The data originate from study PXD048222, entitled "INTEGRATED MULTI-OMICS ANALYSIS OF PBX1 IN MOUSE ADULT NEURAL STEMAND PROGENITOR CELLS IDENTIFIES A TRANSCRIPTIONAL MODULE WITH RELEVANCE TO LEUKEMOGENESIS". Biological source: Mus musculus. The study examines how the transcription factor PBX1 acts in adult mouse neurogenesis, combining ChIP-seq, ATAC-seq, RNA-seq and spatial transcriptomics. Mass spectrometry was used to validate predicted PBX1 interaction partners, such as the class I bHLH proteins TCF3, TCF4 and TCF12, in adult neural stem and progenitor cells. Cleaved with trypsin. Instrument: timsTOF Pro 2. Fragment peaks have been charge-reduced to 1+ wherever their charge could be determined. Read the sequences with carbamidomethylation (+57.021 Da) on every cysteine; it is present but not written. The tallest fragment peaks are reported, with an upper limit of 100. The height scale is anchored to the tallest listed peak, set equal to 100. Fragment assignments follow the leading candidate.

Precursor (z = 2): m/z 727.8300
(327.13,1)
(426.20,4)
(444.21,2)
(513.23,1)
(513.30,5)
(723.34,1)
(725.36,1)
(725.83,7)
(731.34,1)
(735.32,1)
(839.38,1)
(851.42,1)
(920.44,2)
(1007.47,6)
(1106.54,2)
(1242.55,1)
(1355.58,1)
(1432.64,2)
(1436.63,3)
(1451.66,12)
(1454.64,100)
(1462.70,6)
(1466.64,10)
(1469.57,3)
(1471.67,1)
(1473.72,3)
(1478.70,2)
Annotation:
y6	839.38
y10	1355.58
p	1454.64
Possible identities:
- VNELCKDFCNR	0.60
Precursor neutral mass: 1453.645 Da